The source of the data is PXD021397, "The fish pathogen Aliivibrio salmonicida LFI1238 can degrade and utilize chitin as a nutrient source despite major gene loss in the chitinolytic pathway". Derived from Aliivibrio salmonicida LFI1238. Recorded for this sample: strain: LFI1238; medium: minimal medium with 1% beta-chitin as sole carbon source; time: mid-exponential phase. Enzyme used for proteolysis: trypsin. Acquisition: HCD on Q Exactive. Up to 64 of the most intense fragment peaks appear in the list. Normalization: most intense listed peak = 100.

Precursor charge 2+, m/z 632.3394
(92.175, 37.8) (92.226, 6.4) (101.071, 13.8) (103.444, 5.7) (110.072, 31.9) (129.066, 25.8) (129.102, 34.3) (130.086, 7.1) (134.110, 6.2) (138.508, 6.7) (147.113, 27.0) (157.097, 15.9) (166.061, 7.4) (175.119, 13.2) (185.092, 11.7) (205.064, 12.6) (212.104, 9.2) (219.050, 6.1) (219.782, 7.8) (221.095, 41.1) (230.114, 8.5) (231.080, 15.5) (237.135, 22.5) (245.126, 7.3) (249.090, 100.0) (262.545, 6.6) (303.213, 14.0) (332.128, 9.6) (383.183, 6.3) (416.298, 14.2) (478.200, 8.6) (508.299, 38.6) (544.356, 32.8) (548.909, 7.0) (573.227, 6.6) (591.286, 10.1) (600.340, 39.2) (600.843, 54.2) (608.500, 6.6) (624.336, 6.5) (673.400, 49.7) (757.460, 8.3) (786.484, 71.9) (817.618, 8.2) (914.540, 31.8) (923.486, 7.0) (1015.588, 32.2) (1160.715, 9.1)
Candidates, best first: {"M[Oxidation]TTQLEQLRK": 0.99}
Formula: C52H94N16O18S; Monoisotopic mass: 1262.6653 Da; Precursor mass error: -0.8 ppm; Intensity explained: 70%; Cleavages seen: 8 of 9; Measured neutral mass: 1262.664 Da; Stretches of unproven order: M1-T2
Fragment assignments: y(1) = 147.113, y(2) = 303.213, y(3) = 416.298, y(4) = 544.356, y(5) = 673.400, y(6) = 786.484, y(7) = 914.540, y(8) = 1015.588, y(8)++ = 508.299, b(2) = 249.090, b(4) = 478.200, b(5) = 591.286, y(1)-H2O = 129.102, y(1)-NH3 = 130.086, b(2)-CH4SO = 185.092, b(2)-H2O = 231.080, b(3)-H2O = 332.128, a(2) = 221.095, precursor-CH4SO++ = 600.340, internal TQ-H2O = 212.104, internal TQ = 230.114, imm Q = 101.071, precursor-CH4SO++ isotope = 600.843